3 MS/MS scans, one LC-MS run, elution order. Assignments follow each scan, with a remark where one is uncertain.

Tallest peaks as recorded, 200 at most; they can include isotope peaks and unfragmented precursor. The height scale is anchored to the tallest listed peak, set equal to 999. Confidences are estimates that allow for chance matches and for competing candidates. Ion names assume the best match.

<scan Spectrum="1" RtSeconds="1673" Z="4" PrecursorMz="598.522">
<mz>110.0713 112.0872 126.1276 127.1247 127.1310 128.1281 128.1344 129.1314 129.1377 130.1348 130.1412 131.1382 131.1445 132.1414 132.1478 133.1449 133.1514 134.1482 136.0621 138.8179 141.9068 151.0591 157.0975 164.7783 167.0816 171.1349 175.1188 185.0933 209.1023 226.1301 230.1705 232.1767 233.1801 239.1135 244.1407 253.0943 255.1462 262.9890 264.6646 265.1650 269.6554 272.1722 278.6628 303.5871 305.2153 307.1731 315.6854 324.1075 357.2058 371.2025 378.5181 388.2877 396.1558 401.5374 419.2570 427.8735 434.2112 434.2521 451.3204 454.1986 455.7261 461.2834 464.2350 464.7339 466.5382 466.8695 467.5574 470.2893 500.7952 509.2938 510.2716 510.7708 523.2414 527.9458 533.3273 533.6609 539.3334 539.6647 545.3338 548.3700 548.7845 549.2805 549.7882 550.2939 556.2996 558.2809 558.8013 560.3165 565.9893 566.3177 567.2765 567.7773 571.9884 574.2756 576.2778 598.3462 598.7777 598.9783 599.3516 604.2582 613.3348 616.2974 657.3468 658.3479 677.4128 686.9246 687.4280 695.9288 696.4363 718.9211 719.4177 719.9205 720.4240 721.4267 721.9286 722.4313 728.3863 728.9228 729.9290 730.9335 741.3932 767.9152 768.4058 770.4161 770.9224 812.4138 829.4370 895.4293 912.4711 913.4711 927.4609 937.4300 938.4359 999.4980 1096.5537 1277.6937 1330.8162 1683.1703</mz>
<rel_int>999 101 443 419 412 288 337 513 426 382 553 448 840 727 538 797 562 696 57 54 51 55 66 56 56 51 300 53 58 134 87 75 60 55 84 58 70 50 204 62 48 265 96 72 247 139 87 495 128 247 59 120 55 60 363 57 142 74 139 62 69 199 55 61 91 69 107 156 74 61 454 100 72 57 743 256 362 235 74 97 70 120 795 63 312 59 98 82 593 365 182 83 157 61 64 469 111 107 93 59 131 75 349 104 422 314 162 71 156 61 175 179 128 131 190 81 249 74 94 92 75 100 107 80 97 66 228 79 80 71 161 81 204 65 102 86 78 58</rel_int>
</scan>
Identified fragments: 110.0713 imm. H; 112.0872 imm. R-NH3; 126.1276 reporter; 127.1247 reporter; 127.1310 reporter; 128.1281 reporter; 128.1344 reporter; 129.1314 reporter; 129.1377 reporter; 130.1348 reporter; 130.1412 reporter; 131.1382 reporter; 131.1445 reporter; 132.1414 reporter; 132.1478 reporter; 133.1449 reporter; 133.1514 reporter; 134.1482 reporter; 175.1188 y1; 255.1462 y2-NH3; 269.6554 b2-H2O^2+; 272.1722 y2; 278.6628 b2^2+; 305.2153 cleaved tag; 307.1731 b3^2+; 371.2025 b4^2+; 419.2570 b1; 455.7261 b6-NH3^2+; 464.2350 b6^2+; 464.7339 b6^2+ 13C; 556.2996 y4; 567.2765 b8-H3PO4^2+; 567.7773 b8-H3PO4^2+ 13C; 613.3348 b3; 657.3468 y5; 658.3479 y5 13C; 728.3863 y6; 741.3932 b4; 812.4138 y7-NH3; 829.4370 y7; 912.4711 y8-CH4SO; 913.4711 y8-CH4SO 13C; 927.4609 b6; 999.4980 y9-CH4SO; 1096.5537 y10-CH4SO
Assignment: (+304.21)-NHGQADHS(+79.97)PSM(+15.99)TATHFPR
Reliability: 0.90
Next best: (+304.21)-NHGQADHSPS(+79.97)M(+15.99)TATHFPR 0.10
Monoisotopic mass: 2390.0548 Da

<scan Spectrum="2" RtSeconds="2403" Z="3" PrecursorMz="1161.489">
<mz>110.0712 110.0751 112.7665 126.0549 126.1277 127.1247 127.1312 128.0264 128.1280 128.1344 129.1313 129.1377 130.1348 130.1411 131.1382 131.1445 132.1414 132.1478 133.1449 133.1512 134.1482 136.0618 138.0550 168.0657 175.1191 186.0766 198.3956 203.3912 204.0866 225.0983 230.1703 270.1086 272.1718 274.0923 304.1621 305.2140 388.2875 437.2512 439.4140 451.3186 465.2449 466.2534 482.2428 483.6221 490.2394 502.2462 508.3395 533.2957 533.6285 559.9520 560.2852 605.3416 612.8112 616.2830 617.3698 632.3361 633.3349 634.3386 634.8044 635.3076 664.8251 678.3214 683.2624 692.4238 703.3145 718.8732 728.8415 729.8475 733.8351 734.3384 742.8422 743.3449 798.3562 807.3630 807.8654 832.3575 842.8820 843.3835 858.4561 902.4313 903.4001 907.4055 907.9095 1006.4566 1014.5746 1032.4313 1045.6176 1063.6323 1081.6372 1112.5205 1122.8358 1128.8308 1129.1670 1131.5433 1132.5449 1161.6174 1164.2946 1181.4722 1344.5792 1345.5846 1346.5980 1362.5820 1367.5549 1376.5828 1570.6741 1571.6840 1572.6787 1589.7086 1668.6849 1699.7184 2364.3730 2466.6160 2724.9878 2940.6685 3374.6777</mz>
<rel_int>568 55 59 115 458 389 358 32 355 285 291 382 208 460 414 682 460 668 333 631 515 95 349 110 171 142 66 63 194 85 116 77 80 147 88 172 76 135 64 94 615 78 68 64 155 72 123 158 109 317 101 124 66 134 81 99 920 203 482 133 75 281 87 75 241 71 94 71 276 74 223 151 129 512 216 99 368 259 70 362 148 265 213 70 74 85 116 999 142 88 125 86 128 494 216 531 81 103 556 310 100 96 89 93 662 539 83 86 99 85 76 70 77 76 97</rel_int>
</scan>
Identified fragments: 110.0712 imm. H; 126.1277 reporter; 127.1247 reporter; 127.1312 reporter; 128.1280 reporter; 128.1344 reporter; 129.1313 reporter; 129.1377 reporter; 130.1348 reporter; 130.1411 reporter; 131.1382 reporter; 131.1445 reporter; 132.1414 reporter; 132.1478 reporter; 133.1449 reporter; 133.1512 reporter; 134.1482 reporter; 175.1191 y1; 225.0983 int. HS; 270.1086 int. PGD; 304.1621 y2; 305.2140 cleaved tag; 437.2512 a1; 465.2449 b1; 490.2394 y3; 605.3416 a3; 616.2830 y5-H3PO4; 633.3349 b3; 634.3386 b3 13C; 634.8044 b9^2+; 635.3076 b9^2+ 13C; 678.3214 b10^2+; 703.3145 y6-H3PO4; 733.8351 b11-H2O^2+; 734.3384 b11-H2O^2+ 13C; 742.8422 b11^2+; 743.3449 b11^2+ 13C; 798.3562 b12-H2O^2+; 807.3630 b12^2+; 807.8654 b12^2+ 13C; 832.3575 y7-H3PO4; 842.8820 b13^2+; 843.3835 b13^2+ 13C; 902.4313 b6; 903.4001 y8-H3PO4; 907.4055 b14^2+; 907.9095 b14^2+ 13C; 1032.4313 y9-H3PO4; 1131.5433 b8; 1132.5449 b8 13C; 1344.5792 y12-H3PO4; 1345.5846 y12-H3PO4 13C; 1346.5980 y12-H3PO4 13C2; 1570.6741 y14-H3PO4; 1571.6840 y14-H3PO4 13C; 1572.6787 y14-H3PO4 13C2; 1699.7184 y15-H3PO4
Assignment: (+304.21)-C(+57.02)PAPGDTQHSEEAEPEPSQEAESGS(+79.97)WER with an M+1 precursor
Reliability: 0.95
Monoisotopic mass: 3480.4374 Da

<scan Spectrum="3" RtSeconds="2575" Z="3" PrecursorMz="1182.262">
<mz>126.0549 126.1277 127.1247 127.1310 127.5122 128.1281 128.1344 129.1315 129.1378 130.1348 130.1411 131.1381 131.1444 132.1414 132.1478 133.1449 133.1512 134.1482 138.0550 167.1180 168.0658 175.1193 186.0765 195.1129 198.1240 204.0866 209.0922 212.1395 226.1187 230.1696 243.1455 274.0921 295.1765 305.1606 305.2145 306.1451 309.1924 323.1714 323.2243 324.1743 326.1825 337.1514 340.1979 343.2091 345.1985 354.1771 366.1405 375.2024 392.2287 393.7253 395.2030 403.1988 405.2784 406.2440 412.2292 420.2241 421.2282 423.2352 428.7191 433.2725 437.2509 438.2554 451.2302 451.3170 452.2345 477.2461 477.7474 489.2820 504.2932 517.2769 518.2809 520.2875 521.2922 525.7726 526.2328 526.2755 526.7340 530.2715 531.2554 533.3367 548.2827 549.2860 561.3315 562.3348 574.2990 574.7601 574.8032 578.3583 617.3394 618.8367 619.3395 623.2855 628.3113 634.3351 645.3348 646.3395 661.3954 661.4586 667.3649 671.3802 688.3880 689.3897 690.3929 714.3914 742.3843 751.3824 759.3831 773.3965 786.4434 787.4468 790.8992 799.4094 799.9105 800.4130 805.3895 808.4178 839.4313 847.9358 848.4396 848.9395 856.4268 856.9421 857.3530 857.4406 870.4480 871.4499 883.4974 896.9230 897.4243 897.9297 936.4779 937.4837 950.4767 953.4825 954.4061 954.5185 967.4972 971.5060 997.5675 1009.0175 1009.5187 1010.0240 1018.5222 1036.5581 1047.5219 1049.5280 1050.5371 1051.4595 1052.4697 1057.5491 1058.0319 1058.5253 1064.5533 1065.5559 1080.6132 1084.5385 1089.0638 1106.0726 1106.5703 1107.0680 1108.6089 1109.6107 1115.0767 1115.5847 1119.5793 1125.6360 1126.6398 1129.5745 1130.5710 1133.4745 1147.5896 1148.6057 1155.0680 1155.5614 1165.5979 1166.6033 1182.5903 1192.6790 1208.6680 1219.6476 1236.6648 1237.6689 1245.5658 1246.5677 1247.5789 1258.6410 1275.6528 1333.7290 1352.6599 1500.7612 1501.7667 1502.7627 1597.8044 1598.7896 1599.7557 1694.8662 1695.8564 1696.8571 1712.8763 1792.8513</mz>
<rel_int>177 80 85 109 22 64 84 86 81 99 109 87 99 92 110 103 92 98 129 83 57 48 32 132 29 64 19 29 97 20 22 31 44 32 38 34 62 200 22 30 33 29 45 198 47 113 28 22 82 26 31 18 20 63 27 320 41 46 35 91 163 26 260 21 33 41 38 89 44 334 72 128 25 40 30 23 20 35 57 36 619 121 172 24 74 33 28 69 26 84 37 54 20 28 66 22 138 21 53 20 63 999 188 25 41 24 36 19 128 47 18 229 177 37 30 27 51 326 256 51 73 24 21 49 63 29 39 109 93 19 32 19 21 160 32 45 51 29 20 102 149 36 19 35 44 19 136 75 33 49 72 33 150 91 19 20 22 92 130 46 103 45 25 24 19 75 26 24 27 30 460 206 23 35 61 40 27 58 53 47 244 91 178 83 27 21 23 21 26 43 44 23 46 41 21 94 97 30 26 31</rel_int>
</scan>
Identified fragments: 126.1277 reporter; 127.1247 reporter; 127.1310 reporter; 128.1281 reporter; 128.1344 reporter; 129.1315 reporter; 129.1378 reporter; 130.1348 reporter; 130.1411 reporter; 131.1381 reporter; 131.1444 reporter; 132.1414 reporter; 132.1478 reporter; 133.1449 reporter; 133.1512 reporter; 134.1482 reporter; 167.1180 int. PP-CO; 175.1193 y1; 195.1129 int. PP; 198.1240 int. QP-CO; 226.1187 int. QP; 305.2145 cleaved tag; 323.1714 int. QPP; 324.1743 int. QPP 13C; 326.1825 y3-NH3; 343.2091 y3; 354.1771 int. QQP; 405.2784 a1; 412.2292 y4-H3PO4; 420.2241 int. QPPP; 421.2282 int. QPPP 13C; 428.7191 y8-H3PO4^2+; 433.2725 b1; 451.2302 int. QQPP; 452.2345 int. QQPP 13C; 477.2461 y9-H3PO4^2+; 477.7474 y9-H3PO4^2+ 13C; 517.2769 int. PPPPQ; 518.2809 int. PPPPQ 13C; 525.7726 y10-H3PO4^2+; 526.2328 y9^2+; 526.2755 y10-H3PO4^2+ 13C; 526.7340 y9^2+ 13C; 533.3367 a2; 548.2827 int. PPPQQ; 549.2860 int. PPPQQ 13C; 561.3315 b2; 562.3348 b2 13C; 574.2990 y11-H3PO4^2+; 574.7601 y10^2+; 574.8032 y11-H3PO4^2+ 13C; 623.2855 y11^2+; 645.3348 int. PPPQQP; 646.3395 int. PPPQQP 13C; 661.3954 a3; 671.3802 b3-H2O; 689.3897 b3; 690.3929 b3 13C; 759.3831 y7-H3PO4; 786.4434 b4; 787.4468 b4 13C; 799.4094 y15-H3PO4^2+; 799.9105 y15-H3PO4^2+ 13C; 800.4130 y15-H3PO4^2+ 13C2; 847.9358 y16-H3PO4^2+; 848.4396 y16-H3PO4^2+ 13C; 848.9395 y16-H3PO4^2+ 13C2; 856.4268 y8-H3PO4; 857.3530 y7; 883.4974 b5; 896.9230 y16^2+; 897.4243 y16^2+ 13C; 897.9297 y16^2+ 13C2; 953.4825 y9-H3PO4; 954.4061 y8; 1009.0175 y19-H3PO4^2+; 1009.5187 y19-H3PO4^2+ 13C; 1010.0240 y19-H3PO4^2+ 13C2; 1050.5371 y10-H3PO4; 1051.4595 y9; 1052.4697 y9 13C; 1057.5491 y20-H3PO4^2+; 1080.6132 a7; 1106.0726 y21-H3PO4^2+; 1106.5703 y21-H3PO4^2+ 13C; 1107.0680 y21-H3PO4^2+ 13C2; 1108.6089 b7; 1109.6107 b7 13C; 1147.5896 y11-H3PO4; 1155.0680 y21^2+; 1155.5614 y21^2+ 13C; 1208.6680 a8; 1219.6476 b8-NH3; 1236.6648 b8; 1237.6689 b8 13C; 1245.5658 y11; 1246.5677 y11 13C; 1247.5789 y11 13C2; 1275.6528 y12-H3PO4; 1333.7290 b9; 1500.7612 y14-H3PO4; 1501.7667 y14-H3PO4 13C; 1502.7627 y14-H3PO4 13C2; 1597.8044 y15-H3PO4; 1694.8662 y16-H3PO4; 1695.8564 y16-H3PO4 13C; 1696.8571 y16-H3PO4 13C2; 1792.8513 y16
Assignment: (+304.21)-QQQPPPQQPPPPQPPPQQPPPPPSYS(+79.97)PAR
Reliability: 0.80
Next best: (+304.21)-QQQPPPQQPPPPQPPPQQPPPPPS(+79.97)YSPAR 0.15

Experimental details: Origin (species): Homo sapiens. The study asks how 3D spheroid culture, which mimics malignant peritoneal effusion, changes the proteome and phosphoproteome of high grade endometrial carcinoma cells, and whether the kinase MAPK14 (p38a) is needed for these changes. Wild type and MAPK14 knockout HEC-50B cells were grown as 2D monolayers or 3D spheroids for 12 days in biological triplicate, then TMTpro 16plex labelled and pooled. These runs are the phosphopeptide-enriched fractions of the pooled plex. Protease for the digest: trypsin. These are HCD spectra acquired on Orbitrap Exploris 480.